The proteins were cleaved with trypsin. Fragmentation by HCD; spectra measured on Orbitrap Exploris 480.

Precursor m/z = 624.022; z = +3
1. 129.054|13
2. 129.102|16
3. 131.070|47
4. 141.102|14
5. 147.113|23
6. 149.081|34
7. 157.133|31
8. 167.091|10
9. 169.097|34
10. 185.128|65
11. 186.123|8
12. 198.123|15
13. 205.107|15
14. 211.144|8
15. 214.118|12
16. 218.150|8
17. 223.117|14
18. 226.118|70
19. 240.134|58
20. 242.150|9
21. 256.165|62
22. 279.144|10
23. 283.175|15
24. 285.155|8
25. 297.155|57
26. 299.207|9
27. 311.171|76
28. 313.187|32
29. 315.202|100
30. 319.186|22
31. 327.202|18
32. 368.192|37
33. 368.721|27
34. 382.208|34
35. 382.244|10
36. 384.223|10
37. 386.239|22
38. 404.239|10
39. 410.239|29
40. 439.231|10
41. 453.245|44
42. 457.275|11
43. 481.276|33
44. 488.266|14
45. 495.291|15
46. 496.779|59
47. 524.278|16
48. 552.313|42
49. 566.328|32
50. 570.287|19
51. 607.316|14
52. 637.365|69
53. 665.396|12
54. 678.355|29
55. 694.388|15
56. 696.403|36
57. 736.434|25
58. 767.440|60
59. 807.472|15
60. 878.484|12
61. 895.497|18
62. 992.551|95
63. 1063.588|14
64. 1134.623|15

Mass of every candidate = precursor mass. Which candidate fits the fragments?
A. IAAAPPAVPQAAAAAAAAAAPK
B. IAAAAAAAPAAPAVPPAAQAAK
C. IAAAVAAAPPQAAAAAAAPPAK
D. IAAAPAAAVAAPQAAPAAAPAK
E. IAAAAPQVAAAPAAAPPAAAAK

D, sequence IAAAPAAAVAAPQAAPAAAPAK. b and y ions matched in the spectrum: 7 for A, 5 for B, 13 for C, 22 for D and 10 for E.

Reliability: confident, 99%
Explained peaks: 315.202 y3 | 992.551 y11 | 311.171 internal AAAP | 226.118 internal PQ | 637.365 b8 | 185.128 b2 | 256.165 b3 | 767.440 y9 | 496.779 y11(2+) | 240.134 internal AAP | 297.155 internal APQ | 368.192 internal AAPQ | 696.403 y8 | 169.097 internal AP | 481.276 internal PAAAVA | 566.328 b7 | 313.187 y7(2+) | 157.133 a2 | 410.239 internal PAAAV | 736.434 b9 | 147.113 y1 | 386.239 y4 | 895.497 y10 | 327.202 b4 | 129.102 y1-H2O | 1134.623 y13 | 198.123 internal PQ-CO | 495.291 b6 | 807.472 b10 | 141.102 internal AP-CO | 1063.588 y12 | 488.266 y11-NH3(2+) | 214.118 internal AAA | 457.275 y5 | 384.223 y9(2+) | 242.150 internal AAV | 299.207 a4 | 218.150 y2